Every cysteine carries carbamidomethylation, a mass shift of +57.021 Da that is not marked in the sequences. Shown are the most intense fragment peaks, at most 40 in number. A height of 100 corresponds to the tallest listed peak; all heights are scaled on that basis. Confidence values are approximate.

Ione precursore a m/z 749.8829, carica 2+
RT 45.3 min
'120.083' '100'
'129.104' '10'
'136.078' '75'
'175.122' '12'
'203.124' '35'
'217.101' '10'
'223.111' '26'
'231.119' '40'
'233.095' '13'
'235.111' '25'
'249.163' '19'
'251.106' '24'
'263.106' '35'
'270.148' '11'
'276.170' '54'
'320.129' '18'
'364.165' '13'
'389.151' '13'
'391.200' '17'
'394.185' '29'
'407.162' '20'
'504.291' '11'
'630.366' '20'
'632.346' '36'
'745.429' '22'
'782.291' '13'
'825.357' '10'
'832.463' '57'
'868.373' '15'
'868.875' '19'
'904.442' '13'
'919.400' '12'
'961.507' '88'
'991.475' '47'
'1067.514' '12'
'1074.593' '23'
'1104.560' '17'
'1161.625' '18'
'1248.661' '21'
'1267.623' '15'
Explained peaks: {"y1": 175.122, "y2": 276.170, "y3": 391.200, "y5": 632.346, "y6": 745.429, "y7": 832.463, "y8": 961.507, "y9": 1074.593, "y10": 1161.625, "y11": 1248.661, "b2": 251.106, "b2-H2O": 233.095, "b3-H2O": 320.129, "b4-H2O": 407.162, "a2": 223.111, "imm. Y": 136.078}
Match: YSSSIESIQIDTR
Confidence in the match: moderate
Not ruled out: YSSSLESIQIDTR (very weak)
Neutral mass: 1497.751 Da
Likely also present: MVYISCNPSTLGR [z=2] - b2 231.119, b3 394.185, y6 630.366, y8 904.442, y9 991.475, y10 1104.560, y11 1267.623

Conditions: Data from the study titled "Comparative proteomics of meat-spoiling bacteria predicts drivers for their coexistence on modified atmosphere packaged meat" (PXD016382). Sample details: material: bacterial cells; medium: meat simulation medium; time: exponential growth phase. The digestion used trypsin. MS2 spectra: HCD, acquired on Q Exactive HF-X.